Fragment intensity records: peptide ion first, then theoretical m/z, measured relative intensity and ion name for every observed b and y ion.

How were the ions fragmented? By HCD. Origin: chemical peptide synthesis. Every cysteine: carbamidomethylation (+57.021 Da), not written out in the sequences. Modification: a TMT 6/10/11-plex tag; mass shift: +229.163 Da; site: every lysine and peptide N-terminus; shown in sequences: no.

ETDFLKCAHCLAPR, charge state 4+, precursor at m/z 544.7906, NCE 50
```text
175.119:250 = y1
272.172:170 = y2
343.209:120 = y3
359.213:170 = b1
456.293:170 = y4
460.260:100 = b2
574.290:40 = b10+++
575.287:1000 = b3
596.853:160 = b6++
616.324:250 = y5
676.868:60 = b7++
712.386:20 = b8++
722.356:290 = b4
753.382:70 = y6
824.420:30 = y7
835.440:90 = b5
984.450:30 = y8
```

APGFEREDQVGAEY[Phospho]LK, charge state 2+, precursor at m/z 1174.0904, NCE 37
```text
301.207:680 = b1
376.276:970 = y1
455.282:50 = b3
489.360:280 = y2
566.285:60 = b8++
602.350:100 = b4
630.315:30 = b9++
731.393:120 = b5
732.389:260 = y3
808.399:200 = b13++
808.898:170 = y11++
861.432:60 = y4
887.494:70 = b6
929.914:80 = b14++
932.469:150 = y5
946.953:60 = y13++
989.491:290 = y6
1016.536:150 = b7
1023.990:260 = y15++
1088.559:130 = y7
1131.563:1000 = b8
1216.618:60 = y8
1259.622:120 = b9
1358.690:70 = b10
1415.712:60 = b11
1486.749:50 = b12
1615.791:100 = b13
1616.788:40 = y11
1892.899:40 = y13
```

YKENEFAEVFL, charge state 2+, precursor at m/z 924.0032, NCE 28
```text
279.170:60 = y2
561.813:40 = b5++
635.348:70 = b6++
670.866:100 = b7++
735.387:710 = b8++
784.922:1000 = b9++
858.456:420 = b10++
1122.620:10 = b5
1269.688:10 = b6
1340.725:20 = b7
1469.768:20 = b8
1568.836:20 = b9
```